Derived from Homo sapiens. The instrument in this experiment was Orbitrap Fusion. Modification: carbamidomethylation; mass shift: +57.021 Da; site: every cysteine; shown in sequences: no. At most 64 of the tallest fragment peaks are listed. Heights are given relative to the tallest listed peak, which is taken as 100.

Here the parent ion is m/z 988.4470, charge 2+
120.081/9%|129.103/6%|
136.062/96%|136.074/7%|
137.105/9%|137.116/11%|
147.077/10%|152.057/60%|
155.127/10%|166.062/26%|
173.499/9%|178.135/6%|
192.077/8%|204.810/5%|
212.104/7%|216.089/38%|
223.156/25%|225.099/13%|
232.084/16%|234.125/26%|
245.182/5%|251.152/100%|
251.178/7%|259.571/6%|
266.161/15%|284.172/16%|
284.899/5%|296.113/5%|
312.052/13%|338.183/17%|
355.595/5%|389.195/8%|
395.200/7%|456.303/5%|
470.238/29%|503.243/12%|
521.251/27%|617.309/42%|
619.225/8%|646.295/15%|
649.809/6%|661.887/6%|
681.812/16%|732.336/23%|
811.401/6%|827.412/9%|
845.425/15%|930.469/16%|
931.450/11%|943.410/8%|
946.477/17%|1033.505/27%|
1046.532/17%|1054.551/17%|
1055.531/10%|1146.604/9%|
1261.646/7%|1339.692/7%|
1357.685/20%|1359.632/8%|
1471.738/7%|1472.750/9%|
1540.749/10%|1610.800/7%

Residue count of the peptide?
The peptide has 17 residues.

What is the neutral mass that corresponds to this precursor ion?
In daltons, 1974.879, from (m/z − 1.00728) × 2.

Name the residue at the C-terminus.
Lysine, i.e. K.

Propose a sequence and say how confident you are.
LHSS[Phospho]NPNLSTLDFGEEK[Label:13C(6)15N(2)] 95%

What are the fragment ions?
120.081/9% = imm(F)|129.103/6% = n/a|
136.062/96% = n/a|136.074/7% = n/a|
137.105/9% = n/a|137.116/11% = y(1)-H2O|
147.077/10% = n/a|152.057/60% = n/a|
155.127/10% = y(1)|166.062/26% = n/a|
173.499/9% = n/a|178.135/6% = n/a|
192.077/8% = n/a|204.810/5% = n/a|
212.104/7% = int(NP)|216.089/38% = n/a|
223.156/25% = a(2)|225.099/13% = int(HS)|
232.084/16% = n/a|234.125/26% = n/a|
245.182/5% = n/a|251.152/100% = b(2)|
251.178/7% = n/a|259.571/6% = n/a|
266.161/15% = y(2)-H2O|284.172/16% = y(2)|
284.899/5% = n/a|296.113/5% = n/a|
312.052/13% = n/a|338.183/17% = b(3)|
355.595/5% = n/a|389.195/8% = n/a|
395.200/7% = y(3)-H2O|456.303/5% = n/a|
470.238/29% = y(4)|503.243/12% = n/a|
521.251/27% = b(5)-H3PO4|617.309/42% = y(5)|
619.225/8% = b(5)|646.295/15% = n/a|
649.809/6% = n/a|661.887/6% = n/a|
681.812/16% = n/a|732.336/23% = y(6)|
811.401/6% = n/a|827.412/9% = y(7)-H2O|
845.425/15% = y(7)|930.469/16% = n/a|
931.450/11% = n/a|943.410/8% = b(8)|
946.477/17% = y(8)|1033.505/27% = y(9)|
1046.532/17% = n/a|1054.551/17% = n/a|
1055.531/10% = n/a|1146.604/9% = y(10)|
1261.646/7% = b(12)-H3PO4|1339.692/7% = y(12)-H2O|
1357.685/20% = y(12)|1359.632/8% = b(12)|
1471.738/7% = y(13)|1472.750/9% = y(13) 13C|
1540.749/10% = y(14)-H3PO4|1610.800/7% = n/a

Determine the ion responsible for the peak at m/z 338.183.
The ion observed at m/z 338.183 is b(3). It represents the first 3 residues (LHS), charge 1+.